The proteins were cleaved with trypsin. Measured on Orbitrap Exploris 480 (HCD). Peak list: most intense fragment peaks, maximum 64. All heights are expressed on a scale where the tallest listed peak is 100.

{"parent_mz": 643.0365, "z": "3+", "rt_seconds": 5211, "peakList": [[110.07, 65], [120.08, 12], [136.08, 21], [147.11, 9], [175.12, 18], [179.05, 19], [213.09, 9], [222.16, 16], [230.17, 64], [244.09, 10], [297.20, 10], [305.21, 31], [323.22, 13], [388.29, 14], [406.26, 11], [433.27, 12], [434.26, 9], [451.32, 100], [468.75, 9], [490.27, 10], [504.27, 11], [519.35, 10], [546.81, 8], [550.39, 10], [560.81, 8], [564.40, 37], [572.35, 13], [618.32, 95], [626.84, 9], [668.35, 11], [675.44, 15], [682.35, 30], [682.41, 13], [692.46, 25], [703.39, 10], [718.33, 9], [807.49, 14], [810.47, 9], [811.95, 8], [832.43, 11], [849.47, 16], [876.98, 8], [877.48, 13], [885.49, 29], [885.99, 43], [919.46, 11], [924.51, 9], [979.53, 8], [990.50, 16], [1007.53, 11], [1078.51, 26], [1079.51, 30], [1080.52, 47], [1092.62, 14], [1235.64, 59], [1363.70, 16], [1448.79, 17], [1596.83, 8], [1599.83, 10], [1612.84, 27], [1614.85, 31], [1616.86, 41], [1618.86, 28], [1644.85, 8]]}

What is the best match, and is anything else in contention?
[+304.2071]-QRMESALDQLK[+304.2071], 0.99

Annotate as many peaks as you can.
- 305.21: whole tag
- 433.27: b1
- 451.32: y1
- 468.75: b5++
- 504.27: b6++
- 560.81: b7++
- 564.40: y2
- 572.35: b2-NH3
- 618.32: b8++
- 675.44: y3-NH3
- 682.35: b9++
- 692.46: y3
- 703.39: b3-NH3
- 807.49: y4
- 832.43: b4-NH3
- 849.47: b4
- 919.46: b5-NH3
- 979.53: a6
- 990.50: b6-NH3
- 1007.53: b6
- 1235.64: b8
- 1363.70: b9

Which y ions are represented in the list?
y1, y2, y3 and y4.

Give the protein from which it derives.
Transaldolase (TALDO1, P37837), residues 9 to 19.